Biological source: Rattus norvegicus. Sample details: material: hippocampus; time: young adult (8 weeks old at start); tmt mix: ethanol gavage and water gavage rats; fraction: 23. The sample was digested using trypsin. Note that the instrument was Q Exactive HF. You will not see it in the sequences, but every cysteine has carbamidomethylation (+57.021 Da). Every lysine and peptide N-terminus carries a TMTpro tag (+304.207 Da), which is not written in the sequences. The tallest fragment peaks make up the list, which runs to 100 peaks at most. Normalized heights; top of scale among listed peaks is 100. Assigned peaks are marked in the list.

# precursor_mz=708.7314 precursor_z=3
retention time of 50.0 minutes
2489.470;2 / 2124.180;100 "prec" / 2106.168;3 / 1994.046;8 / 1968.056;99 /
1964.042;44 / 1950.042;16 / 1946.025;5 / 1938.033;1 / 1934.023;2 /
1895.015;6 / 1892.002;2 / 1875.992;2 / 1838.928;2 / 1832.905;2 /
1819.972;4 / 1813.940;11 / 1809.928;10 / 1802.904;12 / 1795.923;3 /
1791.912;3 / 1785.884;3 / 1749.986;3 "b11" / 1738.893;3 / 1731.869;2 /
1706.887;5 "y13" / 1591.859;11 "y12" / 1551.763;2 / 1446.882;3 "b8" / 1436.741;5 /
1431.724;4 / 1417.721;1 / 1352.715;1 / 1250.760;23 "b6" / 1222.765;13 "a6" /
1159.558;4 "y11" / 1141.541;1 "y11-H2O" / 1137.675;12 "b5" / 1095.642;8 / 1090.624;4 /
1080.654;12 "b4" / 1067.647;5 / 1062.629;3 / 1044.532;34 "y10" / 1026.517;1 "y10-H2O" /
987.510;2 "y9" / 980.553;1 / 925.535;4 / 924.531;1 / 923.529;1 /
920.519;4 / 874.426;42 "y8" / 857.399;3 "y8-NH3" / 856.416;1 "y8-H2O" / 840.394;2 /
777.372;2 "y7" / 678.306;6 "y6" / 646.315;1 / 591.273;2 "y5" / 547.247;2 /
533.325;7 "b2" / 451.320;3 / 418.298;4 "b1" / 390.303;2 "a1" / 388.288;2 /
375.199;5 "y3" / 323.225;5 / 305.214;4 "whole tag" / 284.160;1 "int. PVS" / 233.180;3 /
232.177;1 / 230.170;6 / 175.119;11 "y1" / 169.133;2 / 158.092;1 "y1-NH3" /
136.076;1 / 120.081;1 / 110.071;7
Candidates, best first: {"LDKDGIPVSSEAER": 0.99}
Formula: C79[13C]14H156N20[15N]4O31; Precursor mass error: +0.2 ppm; Share of listed intensity explained: 49%; Species: Rattus norvegicus; Neutral mass: 2123.172 Da; Residues the ladder does not order: S10-E11, A12-E13